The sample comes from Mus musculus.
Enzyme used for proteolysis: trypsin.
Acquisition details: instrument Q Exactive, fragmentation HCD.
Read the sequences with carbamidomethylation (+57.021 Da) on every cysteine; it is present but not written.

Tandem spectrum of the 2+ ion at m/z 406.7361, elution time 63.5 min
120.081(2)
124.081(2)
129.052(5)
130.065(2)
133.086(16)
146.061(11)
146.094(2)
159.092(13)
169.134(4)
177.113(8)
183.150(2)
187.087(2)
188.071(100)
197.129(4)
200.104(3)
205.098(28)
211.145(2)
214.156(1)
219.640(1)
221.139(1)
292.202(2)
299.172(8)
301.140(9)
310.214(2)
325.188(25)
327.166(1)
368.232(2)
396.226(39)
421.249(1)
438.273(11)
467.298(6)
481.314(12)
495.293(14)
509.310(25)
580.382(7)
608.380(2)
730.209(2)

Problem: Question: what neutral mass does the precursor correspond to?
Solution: That works out to 811.458 Da: (m/z − 1.00728) × 2.

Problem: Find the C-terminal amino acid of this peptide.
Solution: Tryptophan, symbol W.

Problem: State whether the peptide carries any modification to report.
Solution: No reportable modification.

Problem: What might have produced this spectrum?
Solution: IPVQAVW, almost certain, 98%

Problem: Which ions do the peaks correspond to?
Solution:
  159.092 imm(W)
  183.150 a2
  187.087 y1-H2O
  205.098 y1
  211.145 b2
  292.202 b3-H2O
  299.172 VQA internal
  310.214 b3
  325.188 PVQ internal
  396.226 PVQA internal
  421.249 b4-NH3
  438.273 b4
  481.314 a5
  495.293 PVQAV internal
  509.310 b5
  580.382 a6
  608.380 b6

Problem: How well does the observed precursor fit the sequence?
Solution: The theoretical m/z is 406.7369, which gives an error of -1.9 ppm.

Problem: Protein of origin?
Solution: Acetyl-CoA carboxylase 1 (Acaca, Q5SWU9), residues 199 to 205 (other genes whose proteins hold it: 1).